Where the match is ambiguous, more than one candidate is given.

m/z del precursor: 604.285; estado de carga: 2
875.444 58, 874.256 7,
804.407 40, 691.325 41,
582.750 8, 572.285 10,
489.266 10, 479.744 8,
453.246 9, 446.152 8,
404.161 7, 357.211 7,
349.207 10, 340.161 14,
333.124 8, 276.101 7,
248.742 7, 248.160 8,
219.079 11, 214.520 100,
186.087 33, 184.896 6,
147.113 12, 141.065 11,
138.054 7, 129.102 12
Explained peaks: 147.113 = y1, 489.266 = y4, 691.325 = y6, 804.407 = y7, 186.087 = b3, 404.161 = b5, 129.102 = y1-H2O, 357.211 = y3-NH3, 446.152 = internal SDDQ
Rank 1: GGAMSLSDDQVK - probable, 90%
Modifications: none | Elemental formula: C48H82N14O20S | Monoisotopic mass: 1206.5551 Da | Bonds covered: 5 of 11 | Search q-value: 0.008 | Observed mass: 1206.555 Da | Order not fixed by the main ion series: G1-A3, M4-S5, S7-D8, D9-V11

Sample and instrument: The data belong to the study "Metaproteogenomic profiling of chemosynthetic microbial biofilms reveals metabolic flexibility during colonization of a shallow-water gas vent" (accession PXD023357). Proteins were subjected to digestion with trypsin.